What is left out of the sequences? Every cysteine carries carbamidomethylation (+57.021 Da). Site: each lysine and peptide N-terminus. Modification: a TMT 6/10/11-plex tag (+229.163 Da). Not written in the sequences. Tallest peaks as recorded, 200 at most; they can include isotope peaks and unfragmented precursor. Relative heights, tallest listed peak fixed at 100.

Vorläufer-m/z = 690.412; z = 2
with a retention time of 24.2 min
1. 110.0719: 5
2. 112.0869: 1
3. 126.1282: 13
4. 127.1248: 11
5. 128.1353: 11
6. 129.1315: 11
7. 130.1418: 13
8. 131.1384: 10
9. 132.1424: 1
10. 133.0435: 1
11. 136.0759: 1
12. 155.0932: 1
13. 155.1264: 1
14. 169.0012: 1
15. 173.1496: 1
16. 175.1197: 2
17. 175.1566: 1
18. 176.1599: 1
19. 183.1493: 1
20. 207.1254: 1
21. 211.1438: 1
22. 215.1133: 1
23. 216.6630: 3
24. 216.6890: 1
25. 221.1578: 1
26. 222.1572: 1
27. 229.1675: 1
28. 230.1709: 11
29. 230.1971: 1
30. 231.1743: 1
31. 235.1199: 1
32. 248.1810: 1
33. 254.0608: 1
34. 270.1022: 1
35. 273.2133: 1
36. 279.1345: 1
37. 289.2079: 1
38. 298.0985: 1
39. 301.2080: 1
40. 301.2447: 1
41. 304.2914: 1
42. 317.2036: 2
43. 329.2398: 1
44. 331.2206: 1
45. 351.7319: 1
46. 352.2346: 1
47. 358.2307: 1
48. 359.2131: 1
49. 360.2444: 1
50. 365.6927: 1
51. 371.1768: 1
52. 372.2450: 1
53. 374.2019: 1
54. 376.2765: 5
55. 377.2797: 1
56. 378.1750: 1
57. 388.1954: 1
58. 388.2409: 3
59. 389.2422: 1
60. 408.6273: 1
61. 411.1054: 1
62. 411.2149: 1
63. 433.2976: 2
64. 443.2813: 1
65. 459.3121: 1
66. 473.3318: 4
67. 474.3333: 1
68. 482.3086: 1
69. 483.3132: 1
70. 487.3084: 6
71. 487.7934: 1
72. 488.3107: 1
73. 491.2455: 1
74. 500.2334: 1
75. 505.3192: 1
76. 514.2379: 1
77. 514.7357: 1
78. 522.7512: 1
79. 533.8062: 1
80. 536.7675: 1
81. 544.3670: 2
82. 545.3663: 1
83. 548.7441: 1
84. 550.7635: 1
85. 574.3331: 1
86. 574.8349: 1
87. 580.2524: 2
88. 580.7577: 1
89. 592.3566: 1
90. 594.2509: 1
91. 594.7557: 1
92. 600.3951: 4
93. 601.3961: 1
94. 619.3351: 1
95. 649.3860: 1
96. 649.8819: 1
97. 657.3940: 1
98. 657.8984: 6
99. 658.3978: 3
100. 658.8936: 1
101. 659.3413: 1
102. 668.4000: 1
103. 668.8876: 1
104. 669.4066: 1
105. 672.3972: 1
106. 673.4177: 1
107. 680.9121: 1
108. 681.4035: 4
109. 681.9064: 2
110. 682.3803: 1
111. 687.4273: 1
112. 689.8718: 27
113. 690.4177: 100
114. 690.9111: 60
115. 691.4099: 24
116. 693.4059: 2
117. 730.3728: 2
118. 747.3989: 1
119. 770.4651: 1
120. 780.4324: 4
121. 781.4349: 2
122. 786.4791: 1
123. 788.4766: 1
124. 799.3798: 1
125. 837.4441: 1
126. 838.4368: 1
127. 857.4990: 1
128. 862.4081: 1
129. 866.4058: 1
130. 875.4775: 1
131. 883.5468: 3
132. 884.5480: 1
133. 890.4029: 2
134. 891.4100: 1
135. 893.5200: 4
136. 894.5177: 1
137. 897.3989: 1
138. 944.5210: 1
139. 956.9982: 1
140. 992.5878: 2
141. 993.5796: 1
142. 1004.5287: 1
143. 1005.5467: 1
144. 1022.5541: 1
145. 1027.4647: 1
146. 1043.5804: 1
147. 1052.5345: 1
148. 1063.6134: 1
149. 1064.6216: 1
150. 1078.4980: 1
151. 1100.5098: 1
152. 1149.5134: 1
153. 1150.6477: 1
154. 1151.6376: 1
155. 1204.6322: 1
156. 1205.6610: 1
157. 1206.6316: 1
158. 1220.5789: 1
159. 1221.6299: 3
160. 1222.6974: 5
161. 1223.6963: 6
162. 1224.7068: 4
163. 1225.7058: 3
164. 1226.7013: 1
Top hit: SAVISTSEK
Probability: 0.99
Elemental formula: C54[13C]8H108N12[15N]2O20 | Backbone bonds with an ion: 8 of 8 | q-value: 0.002 | Protein: inositol-1,4-bisphosphate 1-phosphatase (Inpp1, A0ABK0LV86) | Protein's organism: Rattus norvegicus | Peptide ends: one end was not made by the enzyme
What each peak is:
mz,ion
376.2765,y1
505.3192,y2
592.3566,y3
693.4059,y4
780.4324,y5
893.5200,y6
992.5878,y7
1063.6134,y8
317.2036,b1
388.2409,b2
487.3084,b3
600.3951,b4
687.4273,b5
788.4766,b6
487.7934,y7-H2O++
770.4651,b6-H2O
857.4990,b7-H2O
289.2079,a1
360.2444,a2
459.3121,a3
681.4035,precursor-H2O++
690.4177,precursor++
230.1709,tag ion
126.1282,tag reporter
127.1248,tag reporter
128.1353,tag reporter
129.1315,tag reporter
130.1418,tag reporter
131.1384,tag reporter
132.1424,tag reporter isotope
231.1743,tag ion isotope
377.2797,y1 isotope
389.2422,b2 isotope
488.3107,b3 isotope
601.3961,b4 isotope
681.9064,precursor-H2O++ isotope
781.4349,y5 isotope
894.5177,y6 isotope
1064.6216,y8 isotope

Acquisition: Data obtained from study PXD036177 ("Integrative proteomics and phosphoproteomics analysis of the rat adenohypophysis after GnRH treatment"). Taxonomy: Rattus norvegicus. The digesting enzyme was trypsin. Spectra were acquired by HCD fragmentation; the instrument was Q Exactive HF.